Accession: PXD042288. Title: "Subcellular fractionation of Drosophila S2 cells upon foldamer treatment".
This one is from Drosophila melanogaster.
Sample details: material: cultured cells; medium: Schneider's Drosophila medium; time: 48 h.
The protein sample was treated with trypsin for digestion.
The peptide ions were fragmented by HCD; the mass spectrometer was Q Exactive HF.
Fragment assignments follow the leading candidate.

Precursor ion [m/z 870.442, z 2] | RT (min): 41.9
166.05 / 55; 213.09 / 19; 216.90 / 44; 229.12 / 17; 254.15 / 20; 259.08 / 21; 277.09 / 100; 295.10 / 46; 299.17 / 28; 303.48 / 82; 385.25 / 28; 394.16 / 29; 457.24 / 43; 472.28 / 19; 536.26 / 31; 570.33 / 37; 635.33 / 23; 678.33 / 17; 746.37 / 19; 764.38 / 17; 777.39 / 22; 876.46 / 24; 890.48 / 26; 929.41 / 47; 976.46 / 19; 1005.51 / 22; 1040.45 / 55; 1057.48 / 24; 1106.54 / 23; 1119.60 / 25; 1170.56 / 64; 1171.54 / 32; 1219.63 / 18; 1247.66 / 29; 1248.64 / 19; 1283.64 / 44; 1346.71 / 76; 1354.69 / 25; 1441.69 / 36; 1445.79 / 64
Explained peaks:
166.05  y1 +M(ox)
295.10  y2 +E
394.16  y3 +V
929.41  y8
1057.48  y9 +Q
1170.56  y10 +L
1283.64  y11 +L
1354.69  y12 +A
1441.69  y13 +S
299.17  b3 +LGQ
457.24  b5 +SA
570.33  b6 +L
1119.60  b11
1247.66  b12 +Q
1346.71  b13 +V
1445.79  b14 +V
277.09  y2-18
1040.45  y9-17
229.12  int. VE
385.25  int. SALL
Best hit: LGQSALLQGNHQVVEM(ox) (prob. 99%)
Modifications: oxidation on M16 | Theoretical neutral mass: 1738.8672 Da | Explained intensity: 63% | Bonds covered: 11 of 15 | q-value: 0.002 | Source protein: Coatomer subunit alpha (alphaCOP, O77285) | Organism: Drosophila melanogaster | Precursor neutral mass: 1738.869 Da | Peptide ends: one end was not made by the enzyme | Order taken from the database: L1-Q3, G9-H11